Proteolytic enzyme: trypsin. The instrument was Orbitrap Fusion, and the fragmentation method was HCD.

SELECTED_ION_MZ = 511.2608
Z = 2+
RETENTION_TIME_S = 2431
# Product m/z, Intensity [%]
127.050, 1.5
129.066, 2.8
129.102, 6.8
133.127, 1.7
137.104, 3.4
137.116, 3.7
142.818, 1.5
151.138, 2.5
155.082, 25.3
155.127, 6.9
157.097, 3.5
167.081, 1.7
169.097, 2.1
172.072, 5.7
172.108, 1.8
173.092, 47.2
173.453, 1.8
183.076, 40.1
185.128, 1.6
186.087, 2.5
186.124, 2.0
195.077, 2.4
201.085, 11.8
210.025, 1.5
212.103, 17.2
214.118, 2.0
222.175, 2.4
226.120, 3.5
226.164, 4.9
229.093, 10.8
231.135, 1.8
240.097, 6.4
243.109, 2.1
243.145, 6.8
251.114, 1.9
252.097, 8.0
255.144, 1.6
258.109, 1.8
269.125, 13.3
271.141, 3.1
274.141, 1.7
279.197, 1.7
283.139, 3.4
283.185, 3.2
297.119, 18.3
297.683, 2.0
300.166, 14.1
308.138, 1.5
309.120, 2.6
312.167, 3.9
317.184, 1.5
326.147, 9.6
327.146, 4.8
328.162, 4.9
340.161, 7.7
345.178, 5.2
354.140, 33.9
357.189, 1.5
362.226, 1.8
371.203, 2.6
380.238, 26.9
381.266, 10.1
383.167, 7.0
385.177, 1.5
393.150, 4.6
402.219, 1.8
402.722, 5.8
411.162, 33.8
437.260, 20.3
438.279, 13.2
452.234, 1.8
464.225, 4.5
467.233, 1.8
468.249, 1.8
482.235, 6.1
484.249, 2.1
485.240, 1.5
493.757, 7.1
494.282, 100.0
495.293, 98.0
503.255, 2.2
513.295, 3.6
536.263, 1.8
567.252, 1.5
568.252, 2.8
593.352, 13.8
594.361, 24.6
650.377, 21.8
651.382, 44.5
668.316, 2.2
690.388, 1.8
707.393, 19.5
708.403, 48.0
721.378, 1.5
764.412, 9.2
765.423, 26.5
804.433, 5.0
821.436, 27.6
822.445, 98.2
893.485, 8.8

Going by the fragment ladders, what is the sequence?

Charge 2+ and m/z 511.2608 put the neutral mass of the precursor at 1020.507 Da.

From a start of water plus a proton (19.018), the y ions read from the C-terminal end:
y1 155.127: +136.109 = K(+8.01)
y2 226.164: +71.037 = A
y3 283.185: +57.021 = G
y4 380.238: +97.053 = P
y5 437.260: +57.022 = G
y6 494.282: +57.022 = G
y7 593.352: +99.070 = V
y8 650.377: +57.025 = G
y9 707.393: +57.016 = G
y10 764.412: +57.019 = G
y11 821.436: +57.024 = G
Whole peptide (MH+) minus the last y ion: 200.08 = a gap consistent with A + E

Here is the b series, read from the N-terminus and starting from a proton (1.007):
b2 201.085: +200.078 = a gap consistent with A + E
b3 258.109: +57.024 = G

Together the steps give <gap 200.078>GGGGVGGPGAK[+8.0142], with each open stretch written as its mass.

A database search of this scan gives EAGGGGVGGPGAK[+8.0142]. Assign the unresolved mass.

200.078: EA, 200.080 by calculation
Its calculated mass is 1020.508 Da, and the precursor gives 1020.507.

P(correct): 99%
Peak assignments: {"y1": 155.127, "y2": 226.164, "y3": 283.185, "y4": 380.238, "y5": 437.260, "y6": 494.282, "y7": 593.352, "y8": 650.377, "y9": 707.393, "y10": 764.412, "y11": 821.436, "b2": 201.085, "b3": 258.109, "y1-H2O": 137.116, "y4-H2O": 362.226, "b2-H2O": 183.076, "b3-H2O": 240.097, "b4-H2O": 297.119, "b5-H2O": 354.140, "b6-H2O": 411.162, "b8-H2O": 567.252, "a2": 173.092, "internal AG": 129.066, "internal GV-CO": 129.102, "internal GP": 155.082, "internal GV": 157.097, "internal GGG": 172.072, "internal AGG": 186.087, "internal GGP": 212.103, "internal GGV": 214.118, "internal PGA": 226.120, "internal GGGG": 229.093, "internal AGGG": 243.109, "internal GGPG": 269.125, "internal GGGV": 271.141, "internal GPGA": 283.139}